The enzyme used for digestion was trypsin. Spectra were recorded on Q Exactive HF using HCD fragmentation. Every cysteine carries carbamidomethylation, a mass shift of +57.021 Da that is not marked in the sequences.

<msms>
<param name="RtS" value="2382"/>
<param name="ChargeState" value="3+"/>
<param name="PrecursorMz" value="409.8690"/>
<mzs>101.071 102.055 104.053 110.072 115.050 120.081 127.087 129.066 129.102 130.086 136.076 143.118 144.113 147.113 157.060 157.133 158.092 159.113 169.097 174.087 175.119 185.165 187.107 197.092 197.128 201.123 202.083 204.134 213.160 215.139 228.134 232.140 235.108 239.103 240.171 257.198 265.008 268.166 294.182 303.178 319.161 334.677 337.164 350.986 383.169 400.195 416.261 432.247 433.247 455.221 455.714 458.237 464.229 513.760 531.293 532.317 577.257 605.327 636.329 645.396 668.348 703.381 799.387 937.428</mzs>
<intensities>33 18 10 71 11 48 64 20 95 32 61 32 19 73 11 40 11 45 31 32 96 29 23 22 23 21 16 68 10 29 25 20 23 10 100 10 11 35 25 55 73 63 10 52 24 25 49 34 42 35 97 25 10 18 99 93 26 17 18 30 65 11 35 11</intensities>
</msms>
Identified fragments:
101.071 immonium Q
104.053 immonium M
110.072 immonium H
158.092 y1-NH3
174.087 a2
175.119 y1
202.083 b2
232.140 y2
303.178 y3
334.677 y6^2+
400.195 y7^2+
416.261 y4
455.221 y8-H2O^2+
455.714 y8-NH3^2+
464.229 y8^2+
513.760 y9^2+
531.293 y5
668.348 y6
799.387 y7
Proposed peptide: NSVQMHDLAGR (confidence 99%)
Formula: C49H82N18O17S
Explained intensity: 35%
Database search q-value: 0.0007
Measured neutral mass: 1226.585 Da
Cleavage: one end was not made by the enzyme
Residues the ladder does not order: N1-S2